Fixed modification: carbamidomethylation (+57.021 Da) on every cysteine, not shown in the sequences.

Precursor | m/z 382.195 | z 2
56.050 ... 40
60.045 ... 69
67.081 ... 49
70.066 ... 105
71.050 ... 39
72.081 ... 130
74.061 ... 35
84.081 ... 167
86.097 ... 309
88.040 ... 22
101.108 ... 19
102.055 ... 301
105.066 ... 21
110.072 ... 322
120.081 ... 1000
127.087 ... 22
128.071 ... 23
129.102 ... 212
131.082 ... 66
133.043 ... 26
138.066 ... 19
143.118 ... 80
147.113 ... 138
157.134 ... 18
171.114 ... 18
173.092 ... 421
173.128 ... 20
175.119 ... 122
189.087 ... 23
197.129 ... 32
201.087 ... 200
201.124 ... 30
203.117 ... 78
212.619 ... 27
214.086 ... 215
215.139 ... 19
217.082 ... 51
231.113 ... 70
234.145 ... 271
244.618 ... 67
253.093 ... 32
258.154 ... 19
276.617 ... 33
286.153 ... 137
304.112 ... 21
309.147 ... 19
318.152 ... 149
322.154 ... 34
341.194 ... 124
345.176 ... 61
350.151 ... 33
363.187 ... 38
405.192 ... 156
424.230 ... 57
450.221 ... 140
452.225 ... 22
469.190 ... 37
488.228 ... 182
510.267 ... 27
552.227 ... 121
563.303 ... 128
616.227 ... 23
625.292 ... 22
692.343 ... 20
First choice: AELSESK
Assignment confidence: 99%
Other possibilities: n/a
Bonds covered: 6 of 6
Observed mass: 762.375 Da
Order taken from the database: none
Matched peaks: imm S = 60.045 | imm K-NH3 = 84.081 | imm L/I = 86.097 | imm K = 101.108 | imm E = 102.055 | y1-H2O = 129.102 | y1 = 147.113 | a2 = 173.092 | b2 = 201.087 | y2 = 234.145 | internal-SES = 304.112 | y3-H2O = 345.176 | y3 = 363.187 | y4 = 450.221 | y5 = 563.303 | y6 = 692.343

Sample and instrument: In terms of species, the sample is from Canis lupus familiaris. Sample conditions: material: secretome (conditioned medium) of adipose-derived mesenchymal stem cells; medium: DMEM low glucose. Digest: trypsin. The instrument in this experiment was Q Exactive Plus.